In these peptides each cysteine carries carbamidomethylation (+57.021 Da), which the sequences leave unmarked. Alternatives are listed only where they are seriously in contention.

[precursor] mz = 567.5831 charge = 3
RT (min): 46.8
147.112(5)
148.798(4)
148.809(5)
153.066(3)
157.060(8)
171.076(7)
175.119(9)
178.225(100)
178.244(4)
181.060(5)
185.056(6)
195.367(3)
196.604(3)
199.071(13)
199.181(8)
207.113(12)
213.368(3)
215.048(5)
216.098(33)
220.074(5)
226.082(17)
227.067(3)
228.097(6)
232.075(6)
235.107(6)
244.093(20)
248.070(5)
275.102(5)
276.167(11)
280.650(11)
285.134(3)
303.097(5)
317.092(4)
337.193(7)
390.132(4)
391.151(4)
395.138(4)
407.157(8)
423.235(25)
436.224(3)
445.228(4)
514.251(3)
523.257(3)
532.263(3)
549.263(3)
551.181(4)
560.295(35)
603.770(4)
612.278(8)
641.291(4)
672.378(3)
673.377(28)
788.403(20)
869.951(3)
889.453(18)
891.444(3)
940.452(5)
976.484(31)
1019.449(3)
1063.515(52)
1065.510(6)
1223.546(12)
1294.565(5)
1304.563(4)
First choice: NEYACSSTDIHFTR (confidence 99%)
Mods: only the fixed ones | Molecular formula: C71H105N21O26S | Precursor error: +0.8 ppm | Cleavages seen: 12 of 13
Identified fragments:
y9 1063.515
y4 560.295
a2 216.098
y8 976.484
y5 673.377
y3 423.235
b2 244.093
y6 788.403
y7 889.453
b2-H2O 226.082
y10 1223.546
internal YA-CO 207.113
y2 276.167
y4(2+) 280.650
y1 175.119
b3 407.157
y10(2+) 612.278
y5(2+) 337.193
internal YA 235.107
internal AC 232.075
internal CS-CO 220.074
internal CS 248.070
y7(2+) 445.228
internal YAC 395.138
y10-NH3(2+) 603.770
b3-NH3 390.132
y7-H2O(2+) 436.224
internal HF 285.134
y9(2+) 532.263
y9-H2O(2+) 523.257
b2-NH3 227.067

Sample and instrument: Species sampled: Arabidopsis thaliana. Co-immunoprecipitation of epitope-tagged ASF1 from young inflorescences; urea digestion with Lys-C and trypsin; C18 desalting; 140 min nano-LC gradient on an in-house ReproSil C18 column; Orbitrap Fusion/Lumos MS/MS. Recorded for this sample: strain: Col-0; method: IP-MS, 140 min gradient, Orbitrap. enzyme=trypsin. Spectra were acquired by HCD fragmentation.